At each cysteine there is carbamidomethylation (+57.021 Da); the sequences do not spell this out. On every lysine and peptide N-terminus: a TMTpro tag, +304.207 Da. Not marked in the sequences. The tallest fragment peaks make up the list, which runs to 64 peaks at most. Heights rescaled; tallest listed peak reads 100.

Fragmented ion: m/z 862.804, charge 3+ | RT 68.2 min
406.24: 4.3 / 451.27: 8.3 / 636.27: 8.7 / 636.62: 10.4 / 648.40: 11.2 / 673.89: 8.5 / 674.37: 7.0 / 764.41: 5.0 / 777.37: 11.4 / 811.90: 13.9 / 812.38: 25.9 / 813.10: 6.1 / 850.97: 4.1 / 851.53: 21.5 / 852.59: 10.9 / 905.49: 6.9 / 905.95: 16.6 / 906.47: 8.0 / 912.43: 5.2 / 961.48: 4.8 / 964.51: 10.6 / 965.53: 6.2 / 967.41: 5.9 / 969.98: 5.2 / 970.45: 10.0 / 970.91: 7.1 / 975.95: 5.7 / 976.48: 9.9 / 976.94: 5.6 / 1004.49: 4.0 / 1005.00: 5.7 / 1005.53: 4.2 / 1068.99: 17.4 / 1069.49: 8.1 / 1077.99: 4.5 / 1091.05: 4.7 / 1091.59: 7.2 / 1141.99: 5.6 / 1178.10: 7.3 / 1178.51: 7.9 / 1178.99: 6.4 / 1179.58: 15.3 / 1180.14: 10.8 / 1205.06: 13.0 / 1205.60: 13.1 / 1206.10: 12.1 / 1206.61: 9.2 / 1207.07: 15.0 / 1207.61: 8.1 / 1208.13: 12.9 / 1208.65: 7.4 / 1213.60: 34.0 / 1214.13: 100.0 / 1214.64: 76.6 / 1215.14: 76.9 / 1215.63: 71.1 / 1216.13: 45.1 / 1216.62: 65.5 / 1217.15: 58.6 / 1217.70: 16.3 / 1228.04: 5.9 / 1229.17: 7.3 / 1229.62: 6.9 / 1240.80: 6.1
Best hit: TLEEGQRVEFEISQGQK
Probability correct: 90%
PTMs: only the fixed ones; Monoisotopic mass: 2585.3946 Da; Bonds covered: 10 of 16; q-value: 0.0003; Precursor neutral mass: 2585.390 Da; Order not shown by the fragments: L2-E3, G5-E9, F10-E11
Marked peaks: 406.24 b1, 451.27 y1, 636.27 y3, 648.40 b3, 673.89 b9 2+, 764.41 y4, 777.37 b4, 812.38 b11 2+, 851.53 y5, 852.59 y5 13C, 905.95 y13 2+, 964.51 y6, 965.53 y6 13C, 970.45 y14 2+, 976.48 b14 2+, 1004.49 b15 2+, 1068.99 b16 2+, 1091.05 y16 2+, 1240.80 y8

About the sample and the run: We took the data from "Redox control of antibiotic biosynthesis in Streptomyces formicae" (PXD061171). The sample was taken from Streptomyces formicae. Experimental condition: material: whole-cell biomass; medium: SFM agar; time: 5 days growth. The enzyme used for digestion was trypsin. Fragmentation was carried out by CID, with Orbitrap Eclipse as the instrument. Fragments were measured at unit resolution, so match them within 0.5 m/z.